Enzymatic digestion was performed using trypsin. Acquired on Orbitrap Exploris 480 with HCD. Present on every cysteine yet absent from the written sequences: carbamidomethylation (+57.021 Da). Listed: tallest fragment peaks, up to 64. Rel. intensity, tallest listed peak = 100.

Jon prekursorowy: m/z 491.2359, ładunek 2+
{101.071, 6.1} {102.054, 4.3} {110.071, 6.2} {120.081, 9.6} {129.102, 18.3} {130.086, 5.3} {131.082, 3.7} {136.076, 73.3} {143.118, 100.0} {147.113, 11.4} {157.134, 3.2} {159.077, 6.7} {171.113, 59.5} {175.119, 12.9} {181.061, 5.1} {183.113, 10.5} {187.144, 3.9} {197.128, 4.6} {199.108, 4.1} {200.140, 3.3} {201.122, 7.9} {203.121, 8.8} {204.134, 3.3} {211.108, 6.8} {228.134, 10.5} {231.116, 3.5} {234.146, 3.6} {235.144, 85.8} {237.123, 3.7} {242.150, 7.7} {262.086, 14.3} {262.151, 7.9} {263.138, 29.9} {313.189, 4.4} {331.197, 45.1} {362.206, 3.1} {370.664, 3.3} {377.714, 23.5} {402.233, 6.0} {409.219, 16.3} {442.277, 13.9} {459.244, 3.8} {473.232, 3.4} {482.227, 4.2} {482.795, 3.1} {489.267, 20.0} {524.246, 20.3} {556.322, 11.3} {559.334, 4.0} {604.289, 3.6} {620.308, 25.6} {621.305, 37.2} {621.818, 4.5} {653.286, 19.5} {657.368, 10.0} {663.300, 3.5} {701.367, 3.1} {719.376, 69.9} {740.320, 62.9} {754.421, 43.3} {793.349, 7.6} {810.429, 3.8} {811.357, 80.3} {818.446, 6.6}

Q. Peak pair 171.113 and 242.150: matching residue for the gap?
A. The step is 71.037; alanine (A) has residue mass 71.037 and matches it.

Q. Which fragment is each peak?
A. {"175.119": "y1", "409.219": "y3", "524.246": "y4", "653.286": "y5", "740.320": "y6", "370.664": "y6^2+", "811.357": "y7", "171.113": "b2", "242.150": "b3", "793.349": "y7-H2O", "143.118": "a2", "482.227": "precursor-H2O^2+", "102.054": "immonium E", "120.081": "immonium F"}

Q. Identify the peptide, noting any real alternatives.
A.
#1 GLASEDSFR | 99%
Probable co-eluting peptide: YVVMSAPSK (2+), giving y1 147.113, y2 234.146, b2 263.138, y3 331.197, b3 362.206, y4 402.233, y5 489.267, y6 620.308, y7 719.376, y8 818.446